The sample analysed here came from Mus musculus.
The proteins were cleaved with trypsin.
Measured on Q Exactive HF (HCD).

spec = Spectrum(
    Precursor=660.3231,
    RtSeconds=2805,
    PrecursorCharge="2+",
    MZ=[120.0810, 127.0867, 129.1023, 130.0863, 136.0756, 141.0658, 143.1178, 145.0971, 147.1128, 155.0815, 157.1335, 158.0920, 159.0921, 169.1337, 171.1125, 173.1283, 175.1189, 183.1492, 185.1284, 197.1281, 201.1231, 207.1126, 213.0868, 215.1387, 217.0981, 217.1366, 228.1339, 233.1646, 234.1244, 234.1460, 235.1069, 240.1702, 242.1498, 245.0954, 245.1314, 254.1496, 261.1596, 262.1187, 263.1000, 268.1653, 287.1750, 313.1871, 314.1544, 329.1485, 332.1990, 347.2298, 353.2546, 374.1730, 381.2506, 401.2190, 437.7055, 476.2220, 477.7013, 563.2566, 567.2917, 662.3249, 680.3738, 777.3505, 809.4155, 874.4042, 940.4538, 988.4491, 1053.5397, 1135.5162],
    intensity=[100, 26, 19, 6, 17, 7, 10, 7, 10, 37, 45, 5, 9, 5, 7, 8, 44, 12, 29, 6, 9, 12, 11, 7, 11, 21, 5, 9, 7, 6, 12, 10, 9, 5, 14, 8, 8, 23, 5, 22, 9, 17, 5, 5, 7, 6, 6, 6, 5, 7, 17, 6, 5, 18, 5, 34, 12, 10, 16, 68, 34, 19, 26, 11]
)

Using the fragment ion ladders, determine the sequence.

The precursor sits at m/z 660.3231 with charge 2+, so the neutral mass is 1318.632 Da.

Series: y; read from: C-terminus; start: water plus a proton (19.018):
y1 175.1189: +156.1011 = R
y3 476.2220: +301.1031 = tentatively D + W, order unknown
y4 563.2566: +87.0346 = S
y5 662.3249: +99.0683 = V
y6 777.3505: +115.0256 = D
y7 874.4042: +97.0537 = P
y8 988.4491: +114.0449 = N
y9 1135.5162: +147.0671 = F
Taking the last y ion from MH+ leaves 184.12 = tentatively A + L/I, order unknown

Starting from a proton (1.007), the b series reads from the N-terminus:
b2 185.1284: +184.1211 = tentatively A + L/I, order unknown
b3 332.1990: +147.0706 = F

So far the sequence reads {184.1211}FNPDVS{301.1031}R, with masses in place of the unread parts.

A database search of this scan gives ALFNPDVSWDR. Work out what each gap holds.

Gap 184.1211 -> AL (184.121)
Gap 301.1031 -> WD (301.106)
Calculated mass 1318.631 Da; observed 1318.632 Da.

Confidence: 0.99
Peak identities:
120.0810: F immonium
157.1335: a2
158.0920: y1-NH3
159.0921: W immonium
175.1189: y1
185.1284: b2
213.0868: int(PD)
233.1646: int(LF-CO)
234.1244: int(FN-CO)
261.1596: int(LF)
262.1187: int(FN)
332.1990: b3
437.7055: y7++
476.2220: y3
563.2566: y4
662.3249: y5
777.3505: y6
874.4042: y7
988.4491: y8
1135.5162: y9